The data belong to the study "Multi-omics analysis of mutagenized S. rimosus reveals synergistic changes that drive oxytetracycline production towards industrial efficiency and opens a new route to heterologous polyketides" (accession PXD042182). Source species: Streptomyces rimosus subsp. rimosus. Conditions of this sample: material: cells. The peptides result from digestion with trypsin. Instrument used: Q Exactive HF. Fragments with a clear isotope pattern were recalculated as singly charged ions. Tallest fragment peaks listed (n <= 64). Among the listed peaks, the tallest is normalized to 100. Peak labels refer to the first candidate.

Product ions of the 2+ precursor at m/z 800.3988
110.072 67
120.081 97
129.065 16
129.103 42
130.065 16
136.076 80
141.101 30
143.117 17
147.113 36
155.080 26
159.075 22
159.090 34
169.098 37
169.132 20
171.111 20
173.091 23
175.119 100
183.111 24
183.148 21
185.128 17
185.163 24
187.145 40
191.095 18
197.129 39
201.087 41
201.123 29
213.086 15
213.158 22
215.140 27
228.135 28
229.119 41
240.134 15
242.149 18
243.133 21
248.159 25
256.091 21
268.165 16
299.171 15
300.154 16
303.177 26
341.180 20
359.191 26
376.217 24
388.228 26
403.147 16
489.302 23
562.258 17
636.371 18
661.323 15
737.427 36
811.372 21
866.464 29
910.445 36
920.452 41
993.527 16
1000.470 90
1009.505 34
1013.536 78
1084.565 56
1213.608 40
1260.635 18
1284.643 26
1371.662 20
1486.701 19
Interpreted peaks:
y1 147.11
y2 248.16
y3 376.22
y4 489.30
y5 636.37
y6 737.43
y7 866.46
y8 1013.54
y9 1084.57
y10 1213.61
y11 1284.64
y12 1371.66
y13 1486.70
b2 229.12
y1-H2O 129.10
y3-NH3 359.19
a2 201.12
int. N(deam)SAE 403.15
F immonium 120.08
What it could be:
1. LN(deam)SAEAFETFLQTK (0.99)
Mods: deamidation on N2 | Calculated mass: 1598.7828 Da | Share of listed intensity explained: 34% | Species: Streptomyces rimosus | Measured neutral mass: 1598.783 Da | Residues whose order the peaks leave open: none